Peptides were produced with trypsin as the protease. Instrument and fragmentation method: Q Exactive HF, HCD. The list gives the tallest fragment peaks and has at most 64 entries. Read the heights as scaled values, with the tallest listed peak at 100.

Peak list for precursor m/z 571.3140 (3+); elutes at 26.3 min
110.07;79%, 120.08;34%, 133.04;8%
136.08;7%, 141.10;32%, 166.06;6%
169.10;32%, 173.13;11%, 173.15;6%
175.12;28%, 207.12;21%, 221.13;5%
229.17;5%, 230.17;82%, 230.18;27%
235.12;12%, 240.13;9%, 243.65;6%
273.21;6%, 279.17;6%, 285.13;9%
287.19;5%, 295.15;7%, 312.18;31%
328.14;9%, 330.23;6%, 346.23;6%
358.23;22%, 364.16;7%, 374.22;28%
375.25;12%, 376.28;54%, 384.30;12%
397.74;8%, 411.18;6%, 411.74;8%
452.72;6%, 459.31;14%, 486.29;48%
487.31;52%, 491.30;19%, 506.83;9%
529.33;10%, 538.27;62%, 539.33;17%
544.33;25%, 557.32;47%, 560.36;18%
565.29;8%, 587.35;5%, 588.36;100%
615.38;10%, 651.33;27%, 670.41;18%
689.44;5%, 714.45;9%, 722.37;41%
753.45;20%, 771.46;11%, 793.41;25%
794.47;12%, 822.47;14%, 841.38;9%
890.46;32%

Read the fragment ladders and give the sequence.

Precursor record: m/z 571.3140 | charge 3+ | neutral mass 1710.920 Da.

We read the y series from the C-terminus, starting from water plus a proton (19.018):
y1 376.28: +357.26 = K(+229.16)
y2 491.30: +115.02 = D
y3 651.33: +160.03 = C(+57.02)
y4 722.37: +71.04 = A
y5 793.41: +71.04 = A
y6 890.46: +97.05 = P
Gap from the last y ion to MH+: 821.47 = a gap of unknown composition

b series | from N-terminus | start H+ (1.007):
b1 287.19: +286.18 = G with the terminal +229.16
b2 374.22: +87.03 = S
b3 487.31: +113.09 = L/I
b4 588.36: +101.05 = T
b6 822.47: +234.11 = perhaps A + Y, or F + S, or H + P (order unknown)

Combined: (+229.16)-GSLT<gap 234.11>PAAC(+57.02)DK(+229.16). These steps give only the mass of each gap. I and L are not distinguished.

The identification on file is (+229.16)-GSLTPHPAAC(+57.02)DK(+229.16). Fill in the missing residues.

Gap 234.11 -> PH (234.112)
Calculated mass 1710.913 Da; observed 1710.920 Da.

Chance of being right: 99%
Peaks accounted for: 376.28 y1, 491.30 y2, 651.33 y3, 722.37 y4, 793.41 y5, 890.46 y6, 287.19 b1, 374.22 b2, 487.31 b3, 588.36 b4, 822.47 b6, 411.74 b6++, 346.23 a2, 459.31 a3, 560.36 a4, 794.47 a6, 240.13 int. PAA, 110.07 immonium H, 133.04 immonium C(cam), 230.17 whole tag